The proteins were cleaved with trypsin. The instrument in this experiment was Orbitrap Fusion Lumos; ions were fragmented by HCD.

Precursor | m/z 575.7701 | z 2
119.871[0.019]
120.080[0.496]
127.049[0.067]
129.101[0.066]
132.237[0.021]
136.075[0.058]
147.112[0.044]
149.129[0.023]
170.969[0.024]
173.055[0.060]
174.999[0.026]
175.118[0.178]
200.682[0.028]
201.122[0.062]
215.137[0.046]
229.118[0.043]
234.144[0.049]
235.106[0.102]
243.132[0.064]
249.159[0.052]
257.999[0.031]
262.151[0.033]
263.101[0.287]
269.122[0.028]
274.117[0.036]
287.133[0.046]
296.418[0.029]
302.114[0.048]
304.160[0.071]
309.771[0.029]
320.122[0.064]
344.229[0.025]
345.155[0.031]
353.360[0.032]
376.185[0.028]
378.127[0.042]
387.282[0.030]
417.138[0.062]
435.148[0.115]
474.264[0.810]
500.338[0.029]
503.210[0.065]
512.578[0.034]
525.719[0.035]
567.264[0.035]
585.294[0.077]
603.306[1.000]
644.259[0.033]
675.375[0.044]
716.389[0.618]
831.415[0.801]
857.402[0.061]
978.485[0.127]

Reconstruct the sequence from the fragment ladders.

The uncharged mass of the precursor at m/z 575.7701 (2+) is 1149.526 Da.

The y series goes from the C-terminus, and its starting value is water plus a proton (19.018):
y1 175.118: +156.100 = R
y2 304.160: +129.042 = E
y4 474.264: +170.104 = maybe A + V, or G + L/I; order not shown
y5 603.306: +129.042 = E
y6 716.389: +113.083 = L/I
y7 831.415: +115.026 = D
y8 978.485: +147.070 = F
Subtract the last y ion from the whole peptide (MH+): 172.05 = maybe D + G; order not shown

b ions in order from the N-terminus, measured from a proton (1.007):
b2 173.055: +172.048 = maybe D + G; order not shown
b3 320.122: +147.067 = F
b4 435.148: +115.026 = D

Reading, N- to C-terminus: {172.048}FDLE{170.104}ER (unresolved stretches are given as masses). Mass does not tell L from I, so L stands for either.

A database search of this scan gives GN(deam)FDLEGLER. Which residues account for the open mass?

172.048 Da is GN(deam), whose residues add up to 172.048.
170.104 Da is GL, whose residues add up to 170.106.
Whole peptide: calculated 1149.530 Da, measured 1149.526.

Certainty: high, 98%
Annotation: 603.306 (y5), 474.264 (y4), 831.415 (y7), 716.389 (y6), 120.080 (imm. F), 263.101 (int N(deam)F), 175.118 (y1), 978.485 (y8), 435.148 (b4), 235.106 (int N(deam)F-CO), 585.294 (y5-H2O), 304.160 (y2), 243.132 (int LE), 320.122 (b3), 417.138 (b4-H2O), 201.122 (int DL-CO), 173.055 (b2), 302.114 (b3-H2O), 287.133 (y2-NH3), 215.137 (int LE-CO), 229.118 (int DL), 378.127 (int N(deam)FD), 376.185 (int FDL)